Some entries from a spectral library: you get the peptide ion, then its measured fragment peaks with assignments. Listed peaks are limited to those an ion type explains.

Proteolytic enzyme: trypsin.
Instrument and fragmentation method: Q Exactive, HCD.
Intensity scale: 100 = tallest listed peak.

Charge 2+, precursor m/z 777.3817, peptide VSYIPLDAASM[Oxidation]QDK
1. 129.102/3.4% "y1-H2O"
2. 136.075/100.0% "Imm-Y"
3. 147.113/2.7% "y1"
4. 169.098/4.3% "b2-H2O"
5. 183.149/10.3% "internal-IP-CO"
6. 187.108/5.7% "b2"
7. 211.145/4.8% "internal-IP"
8. 251.103/4.8% "internal-SY"
9. 326.169/7.3% "internal-PLD"
10. 332.160/76.7% "b3-H2O"
11. 350.171/25.0% "b3"
12. 468.249/4.4% "internal-PLDAA"
13. 473.237/4.1% "y4-CH4SO"
14. 514.261/2.4% "y10-CH4SO²⁺"
15. 537.239/3.3% "y4"
16. 546.260/12.9% "y10²⁺"
17. 560.270/4.8% "y5-CH4SO"
18. 624.267/7.3% "y5"
19. 631.303/3.4% "y6-CH4SO"
20. 695.307/5.4% "y6"
21. 766.339/9.2% "y7"
22. 817.366/7.1% "y8-CH4SO"
23. 881.371/13.6% "y8"
24. 930.459/3.3% "y9-CH4SO"
25. 994.456/4.6% "y9"
26. 1027.504/52.1% "y10-CH4SO"
27. 1073.501/2.4% "y10-H2O"
28. 1091.500/54.6% "y10"
How sure: 99%